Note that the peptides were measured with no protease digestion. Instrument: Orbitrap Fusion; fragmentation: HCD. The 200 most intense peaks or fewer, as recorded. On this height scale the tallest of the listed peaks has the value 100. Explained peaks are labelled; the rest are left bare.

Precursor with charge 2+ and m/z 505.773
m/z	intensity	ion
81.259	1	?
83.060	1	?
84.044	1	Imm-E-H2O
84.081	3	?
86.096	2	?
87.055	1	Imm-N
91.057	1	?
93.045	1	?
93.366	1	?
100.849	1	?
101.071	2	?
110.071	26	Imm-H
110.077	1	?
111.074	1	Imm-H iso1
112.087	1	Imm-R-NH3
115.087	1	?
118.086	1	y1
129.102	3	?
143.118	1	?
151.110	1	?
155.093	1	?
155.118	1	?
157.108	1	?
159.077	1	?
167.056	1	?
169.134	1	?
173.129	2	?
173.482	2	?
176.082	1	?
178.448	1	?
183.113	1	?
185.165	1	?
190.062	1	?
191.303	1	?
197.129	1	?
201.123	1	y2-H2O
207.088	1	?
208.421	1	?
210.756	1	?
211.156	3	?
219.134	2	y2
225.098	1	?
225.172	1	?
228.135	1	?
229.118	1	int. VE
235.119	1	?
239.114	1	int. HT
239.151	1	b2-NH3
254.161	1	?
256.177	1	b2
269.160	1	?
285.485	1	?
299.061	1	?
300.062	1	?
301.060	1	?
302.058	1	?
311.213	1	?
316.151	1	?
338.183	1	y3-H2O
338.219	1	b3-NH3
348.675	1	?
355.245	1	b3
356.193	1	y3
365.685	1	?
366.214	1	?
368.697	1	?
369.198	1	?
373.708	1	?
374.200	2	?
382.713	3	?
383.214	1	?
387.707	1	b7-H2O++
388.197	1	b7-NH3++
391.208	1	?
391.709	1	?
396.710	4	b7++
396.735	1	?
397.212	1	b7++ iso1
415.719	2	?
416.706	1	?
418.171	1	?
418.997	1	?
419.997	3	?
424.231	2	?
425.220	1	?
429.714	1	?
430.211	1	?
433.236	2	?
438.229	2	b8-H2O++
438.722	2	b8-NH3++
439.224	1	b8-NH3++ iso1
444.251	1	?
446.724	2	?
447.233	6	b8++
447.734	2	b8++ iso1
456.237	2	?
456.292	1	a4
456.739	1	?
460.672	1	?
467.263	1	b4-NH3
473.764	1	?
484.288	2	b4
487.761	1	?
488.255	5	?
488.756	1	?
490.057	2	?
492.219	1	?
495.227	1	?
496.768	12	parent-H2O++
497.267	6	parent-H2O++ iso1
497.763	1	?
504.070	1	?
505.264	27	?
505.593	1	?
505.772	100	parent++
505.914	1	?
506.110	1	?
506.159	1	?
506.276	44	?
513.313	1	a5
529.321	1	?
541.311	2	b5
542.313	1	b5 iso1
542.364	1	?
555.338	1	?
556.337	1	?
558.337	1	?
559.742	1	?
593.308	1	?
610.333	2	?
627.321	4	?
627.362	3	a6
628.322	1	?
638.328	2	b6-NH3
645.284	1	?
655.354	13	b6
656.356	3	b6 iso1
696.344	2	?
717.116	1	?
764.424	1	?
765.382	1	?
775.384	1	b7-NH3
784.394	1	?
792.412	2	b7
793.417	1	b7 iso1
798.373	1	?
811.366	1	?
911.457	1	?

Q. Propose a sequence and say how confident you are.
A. RVVEGNHTV (99%)

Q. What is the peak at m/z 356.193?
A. m/z 356.193 corresponds to y3, i.e. the last 3 residues (HTV), charge 1+.